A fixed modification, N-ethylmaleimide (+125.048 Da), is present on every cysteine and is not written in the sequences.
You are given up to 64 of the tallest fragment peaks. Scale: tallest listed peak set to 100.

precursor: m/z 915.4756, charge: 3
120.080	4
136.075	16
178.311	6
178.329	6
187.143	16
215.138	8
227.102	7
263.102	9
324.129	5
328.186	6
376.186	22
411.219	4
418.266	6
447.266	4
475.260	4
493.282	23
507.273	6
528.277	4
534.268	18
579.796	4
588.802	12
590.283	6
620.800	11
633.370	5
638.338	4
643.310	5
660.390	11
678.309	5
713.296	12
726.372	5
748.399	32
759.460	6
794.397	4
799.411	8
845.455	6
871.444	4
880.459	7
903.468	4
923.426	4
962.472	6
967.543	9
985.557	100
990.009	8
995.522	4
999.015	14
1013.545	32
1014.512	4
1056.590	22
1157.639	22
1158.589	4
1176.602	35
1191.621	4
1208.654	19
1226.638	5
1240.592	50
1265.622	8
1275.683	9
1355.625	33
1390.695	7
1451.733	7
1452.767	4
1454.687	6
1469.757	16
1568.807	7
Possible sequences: {"TLPIHADPPAYVDQS[Dehydrated]TAPEVLETGIK": "very likely"}
Modified residues: dehydration on S15
Elemental formula: C124H194N30O40
Calculated mass: 2743.4069 Da
Bond coverage: 14 of 25
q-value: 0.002
Observed mass: 2743.405 Da
Order not fixed by the main ion series: T1-L2, P3-A6, P9-A10, Q14-S15, P18-E19, L21-E22, T23-K26
Labelled peaks: 985.557 y9 | 1176.602 b11 | 748.399 b7 | 1013.545 b10 | 493.282 y9^2 | 1157.639 y11 | 1056.590 y10 | 1208.654 y12-18 | 534.268 int. PIHAD | 1469.757 y14 | 136.075 Y immonium | 187.143 a2 | 999.015 y19^2 | 588.802 b11^2 | 660.390 y6 | 967.543 y9-18 | 1275.683 b12 | 215.138 b2 | 990.009 y19-18^2 | 1568.807 y15 | 227.102 int. PE | 1390.695 b13 | 1451.733 y14-18 | 759.460 y7 | 507.273 b10^2 | 845.455 b8 | 418.266 y4 | 324.129 int. HAD | 643.310 int. PPAYVD | 726.372 y14-18^2 | 633.370 b6 | 528.277 int. PPAYV | 794.397 b15^2 | 638.338 b12^2 | 1158.589 b11-18 | 995.522 b10-18 | 579.796 b11-18^2

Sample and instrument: Species in the dataset: Yarrowia lipolytica and Rhodotorula toruloides. Conditions of this sample: strain: IFO0880; material: cells; method: label-free data-dependent acquisition, Orbitrap Fusion Lumos. Enzyme used for proteolysis: trypsin. For these spectra the fragmentation method was HCD.